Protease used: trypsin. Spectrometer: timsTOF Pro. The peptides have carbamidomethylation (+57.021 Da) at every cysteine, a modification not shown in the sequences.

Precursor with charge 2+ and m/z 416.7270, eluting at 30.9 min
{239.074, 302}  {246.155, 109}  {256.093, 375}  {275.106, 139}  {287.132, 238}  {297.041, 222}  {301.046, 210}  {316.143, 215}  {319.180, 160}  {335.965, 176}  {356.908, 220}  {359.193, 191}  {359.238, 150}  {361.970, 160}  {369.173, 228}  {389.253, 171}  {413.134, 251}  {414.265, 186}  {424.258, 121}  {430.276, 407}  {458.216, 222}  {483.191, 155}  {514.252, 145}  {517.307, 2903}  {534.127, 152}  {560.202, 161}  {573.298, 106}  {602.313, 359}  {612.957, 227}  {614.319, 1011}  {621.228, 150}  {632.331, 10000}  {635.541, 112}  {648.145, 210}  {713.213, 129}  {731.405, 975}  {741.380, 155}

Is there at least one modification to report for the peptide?
None.

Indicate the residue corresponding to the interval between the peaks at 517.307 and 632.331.
With a residue mass of 115.027, aspartate (D) matches the gap of 115.024.

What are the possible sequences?
LSDGTLAR, 0.85; or something else, 0.15

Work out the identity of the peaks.
y2 at 246.155 | y3 at 359.238 | y5 at 517.307 | y6 at 632.331 | y6-H2O at 614.319

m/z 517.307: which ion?
mz=517.307; ion=y5; description=the last 5 residues (GTLAR), charge 1+